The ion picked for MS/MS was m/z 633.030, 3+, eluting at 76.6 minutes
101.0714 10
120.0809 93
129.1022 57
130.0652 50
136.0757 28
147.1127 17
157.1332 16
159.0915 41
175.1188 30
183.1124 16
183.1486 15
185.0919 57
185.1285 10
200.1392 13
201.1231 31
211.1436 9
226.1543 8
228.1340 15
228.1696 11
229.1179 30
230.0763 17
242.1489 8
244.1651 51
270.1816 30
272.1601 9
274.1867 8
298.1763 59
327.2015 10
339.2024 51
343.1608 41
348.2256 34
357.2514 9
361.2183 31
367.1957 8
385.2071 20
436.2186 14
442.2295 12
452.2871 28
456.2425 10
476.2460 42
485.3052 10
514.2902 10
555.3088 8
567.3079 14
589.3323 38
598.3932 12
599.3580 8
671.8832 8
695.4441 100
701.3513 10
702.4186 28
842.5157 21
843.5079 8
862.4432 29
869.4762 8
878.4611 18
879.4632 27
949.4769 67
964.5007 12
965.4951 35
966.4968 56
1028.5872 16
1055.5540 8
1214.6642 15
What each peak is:
mz,ion
101.0714,imm. Q
120.0809,imm. F
129.1022,y1-H2O
147.1127,y1
159.0915,imm. W
201.1231,a2
226.1543,y2-H2O
229.1179,b2
244.1651,y2
327.2015,int NLV
339.2024,int PLQ
343.1608,b3
348.2256,y6++
357.2514,y3
442.2295,int DNLV
452.2871,int PLQL
456.2425,b4
485.3052,y4
555.3088,b5
598.3932,y5
671.8832,y10++
695.4441,y6
842.5157,y7
869.4762,b7
1028.5872,y8
1055.5540,b8
1214.6642,y9
Suggested sequence: IDNLVKWWFPLQLPK, 99%
Mods: none | Calculated monoisotopic mass: 1896.0662 Da | Explained intensity: 46% | Cleavages seen: 13 of 14 | From protein: Beta-galactosidase-1-like protein (GLB1L, Q6UWU2) | Organism: Homo sapiens

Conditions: The sample was obtained from Homo sapiens. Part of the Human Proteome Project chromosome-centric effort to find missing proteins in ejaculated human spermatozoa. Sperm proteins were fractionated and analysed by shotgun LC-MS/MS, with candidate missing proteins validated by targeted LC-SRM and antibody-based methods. The sample: material: ejaculated spermatozoa. Digestion protease: trypsin. Acquired with HCD fragmentation.